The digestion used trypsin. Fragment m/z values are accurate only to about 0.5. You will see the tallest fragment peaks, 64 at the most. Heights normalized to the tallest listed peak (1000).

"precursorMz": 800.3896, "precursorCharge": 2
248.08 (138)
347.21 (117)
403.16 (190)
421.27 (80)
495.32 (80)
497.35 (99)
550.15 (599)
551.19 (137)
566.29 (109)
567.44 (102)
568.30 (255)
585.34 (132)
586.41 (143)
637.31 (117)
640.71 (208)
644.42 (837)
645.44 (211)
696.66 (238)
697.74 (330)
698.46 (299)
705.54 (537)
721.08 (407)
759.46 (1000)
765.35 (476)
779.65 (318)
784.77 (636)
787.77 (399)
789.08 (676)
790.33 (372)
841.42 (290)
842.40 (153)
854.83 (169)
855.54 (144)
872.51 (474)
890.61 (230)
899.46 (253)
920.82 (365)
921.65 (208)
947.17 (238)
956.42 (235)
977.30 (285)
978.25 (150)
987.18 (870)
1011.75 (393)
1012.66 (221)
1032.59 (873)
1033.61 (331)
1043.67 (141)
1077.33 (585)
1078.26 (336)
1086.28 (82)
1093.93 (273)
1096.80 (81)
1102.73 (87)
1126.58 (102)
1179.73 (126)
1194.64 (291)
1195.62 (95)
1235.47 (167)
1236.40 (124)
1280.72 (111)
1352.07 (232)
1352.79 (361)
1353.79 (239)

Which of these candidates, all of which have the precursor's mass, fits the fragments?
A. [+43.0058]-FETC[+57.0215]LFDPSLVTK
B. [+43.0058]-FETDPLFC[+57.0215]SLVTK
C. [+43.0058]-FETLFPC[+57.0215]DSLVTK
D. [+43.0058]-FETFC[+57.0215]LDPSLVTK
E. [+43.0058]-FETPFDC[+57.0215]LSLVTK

[+43.0058]-FETFC[+57.0215]LDPSLVTK (D). For the b and y ions, the match counts are 12 for A, 9 for B, 8 for C, 15 for D and 8 for E.

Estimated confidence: 0.85
Peak annotations: 248.08: y2, 347.21: y3, 403.16: b3-H2O, 421.27: b3, 568.30: b4, 644.42: y6, 645.44: y6 isotope, 705.54: y12²⁺, 759.46: y7, 841.42: b6, 842.40: b6 isotope, 855.54: y8-NH3, 872.51: y8, 956.42: b7, 1032.59: y9, 1033.61: y9 isotope, 1179.73: y10, 1280.72: y11, 1352.79: b11, 1353.79: b11 isotope